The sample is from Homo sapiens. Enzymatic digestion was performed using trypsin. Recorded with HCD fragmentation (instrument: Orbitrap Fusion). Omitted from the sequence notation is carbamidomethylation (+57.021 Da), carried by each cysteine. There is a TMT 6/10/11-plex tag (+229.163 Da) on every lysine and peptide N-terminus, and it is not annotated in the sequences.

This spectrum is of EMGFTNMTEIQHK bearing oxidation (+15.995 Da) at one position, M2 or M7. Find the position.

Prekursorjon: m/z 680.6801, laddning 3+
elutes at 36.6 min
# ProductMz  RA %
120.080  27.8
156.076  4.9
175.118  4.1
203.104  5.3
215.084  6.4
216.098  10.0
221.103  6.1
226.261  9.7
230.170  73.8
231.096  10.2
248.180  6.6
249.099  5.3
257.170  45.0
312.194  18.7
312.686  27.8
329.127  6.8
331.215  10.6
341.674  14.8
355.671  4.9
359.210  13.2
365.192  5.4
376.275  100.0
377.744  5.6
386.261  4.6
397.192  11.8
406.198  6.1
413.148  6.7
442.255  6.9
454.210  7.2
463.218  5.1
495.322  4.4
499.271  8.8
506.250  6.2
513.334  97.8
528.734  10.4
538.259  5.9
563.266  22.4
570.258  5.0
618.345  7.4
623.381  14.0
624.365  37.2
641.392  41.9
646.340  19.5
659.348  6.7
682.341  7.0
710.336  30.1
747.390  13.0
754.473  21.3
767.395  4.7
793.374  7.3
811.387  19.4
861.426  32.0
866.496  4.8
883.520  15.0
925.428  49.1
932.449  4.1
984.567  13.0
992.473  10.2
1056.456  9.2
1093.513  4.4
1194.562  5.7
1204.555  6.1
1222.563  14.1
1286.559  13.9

M2 is the site: EM[Oxidation]GFTNMTEIQHK. The ions b3 at 563.266, b4 at 710.336 and b6 at 925.428 fit M2 and not M7.

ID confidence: almost certain, 99%
Peak annotations:
120.080  immonium F
203.104  int. TE-CO
216.098  int. TN
230.170  tag ion
231.096  int. TE
257.170  y2^2
312.686  y3-NH3^2
331.215  a1
359.210  b1
376.275  y1
377.744  y4^2
495.322  y2-H2O
499.271  b3-CH4SO
506.250  b2
513.334  y2
563.266  b3
623.381  y3-H2O
624.365  y3-NH3
641.392  y3
646.340  b4-CH4SO
659.348  parent-CH4SO^3
682.341  a4
710.336  b4
747.390  b5-CH4SO
754.473  y4
793.374  b5-H2O
811.387  b5
861.426  b6-CH4SO
866.496  y5-NH3
883.520  y5
925.428  b6
984.567  y6
992.473  b7-CH4SO
1056.456  b7
1093.513  b8-CH4SO
1222.563  b9-CH4SO
1286.559  b9